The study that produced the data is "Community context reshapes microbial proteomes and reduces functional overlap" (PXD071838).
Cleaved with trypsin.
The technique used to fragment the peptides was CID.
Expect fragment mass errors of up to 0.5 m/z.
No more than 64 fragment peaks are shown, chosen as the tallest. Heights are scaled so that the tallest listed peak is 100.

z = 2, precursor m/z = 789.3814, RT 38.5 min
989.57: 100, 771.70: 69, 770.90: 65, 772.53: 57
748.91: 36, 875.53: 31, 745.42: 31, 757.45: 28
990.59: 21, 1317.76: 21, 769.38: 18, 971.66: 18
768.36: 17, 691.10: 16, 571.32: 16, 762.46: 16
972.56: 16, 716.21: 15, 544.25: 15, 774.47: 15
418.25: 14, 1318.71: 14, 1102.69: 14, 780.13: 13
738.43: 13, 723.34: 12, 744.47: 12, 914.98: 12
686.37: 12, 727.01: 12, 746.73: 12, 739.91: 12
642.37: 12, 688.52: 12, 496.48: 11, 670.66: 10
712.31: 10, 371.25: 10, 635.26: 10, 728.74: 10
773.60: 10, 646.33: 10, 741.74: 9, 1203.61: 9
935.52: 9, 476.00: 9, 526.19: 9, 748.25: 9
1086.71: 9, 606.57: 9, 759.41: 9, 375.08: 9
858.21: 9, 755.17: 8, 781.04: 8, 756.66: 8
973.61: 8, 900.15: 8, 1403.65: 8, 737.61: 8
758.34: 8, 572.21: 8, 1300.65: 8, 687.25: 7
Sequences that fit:
1. M(+15.99)INTLNTQDLNER - firm
Modified residues: oxidation on M1; Chemical formula: C63H108N20O25S; Calculated monoisotopic mass: 1576.7515 Da; Precursor mass error: -2.1 ppm; Explained intensity: 33%; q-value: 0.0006; Taxon: Butyrivibrio fibrisolvens; Observed mass: 1576.748 Da; Order not fixed by the main ion series: D9-L10, N11-E12
What each peak is: y8 = 989.57 | y7 = 875.53 | y6-NH3 = 757.45 | y8 M+1 = 990.59 | y11 = 1317.76 | b5-H2O = 571.32 | y12²⁺ = 716.21 | y6 = 774.47 | y3 = 418.25 | y11 M+1 = 1318.71 | y9 = 1102.69 | b6-NH3 = 686.37 | y5 = 646.33 | y10 = 1203.61 | b12 = 1403.65 | y6-NH3 M+1 = 758.34 | b5-H2O M+1 = 572.21 | y11-NH3 = 1300.65